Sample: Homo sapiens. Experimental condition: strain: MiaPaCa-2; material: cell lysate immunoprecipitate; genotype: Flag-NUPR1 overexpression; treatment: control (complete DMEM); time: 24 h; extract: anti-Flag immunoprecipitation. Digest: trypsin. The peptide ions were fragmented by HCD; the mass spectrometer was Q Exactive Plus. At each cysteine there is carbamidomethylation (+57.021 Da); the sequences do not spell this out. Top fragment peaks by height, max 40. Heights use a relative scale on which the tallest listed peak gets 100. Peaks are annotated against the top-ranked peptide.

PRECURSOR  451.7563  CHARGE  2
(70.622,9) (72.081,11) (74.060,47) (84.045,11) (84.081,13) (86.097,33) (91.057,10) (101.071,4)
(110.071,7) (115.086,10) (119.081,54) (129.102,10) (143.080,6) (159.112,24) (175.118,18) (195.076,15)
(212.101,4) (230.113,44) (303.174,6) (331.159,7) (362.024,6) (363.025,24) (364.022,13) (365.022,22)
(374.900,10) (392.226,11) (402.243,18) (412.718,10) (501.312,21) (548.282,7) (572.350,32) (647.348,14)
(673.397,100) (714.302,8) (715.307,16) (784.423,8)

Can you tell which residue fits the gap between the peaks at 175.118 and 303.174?
A difference of 128.056 is observed; it matches glutamine (Q), residue mass 128.059.

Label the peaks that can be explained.
175.118 (y1 +R), 303.174 (y2 +Q), 402.243 (y3 +V), 501.312 (y4 +V), 572.350 (y5 +A), 673.397 (y6 +T), 230.113 (b2 +TQ), 331.159 (b3 +T), 784.423 (y7-NH3), 392.226 (y7-H2O++), 212.101 (b2-H2O), 74.060 (a1), 72.081 (imm V), 84.045 (imm Q-NH3), 101.071 (imm Q)

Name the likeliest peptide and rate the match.
TQTAVVQR (prob. 0.99)

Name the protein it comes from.
Flotillin-2 (FLOT2, Q14254), residues 170 to 177.

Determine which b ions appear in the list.
b2 and b3.

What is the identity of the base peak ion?
The annotation at m/z 673.397 is y6, which stands for the last 6 residues (TAVVQR), charge 1+.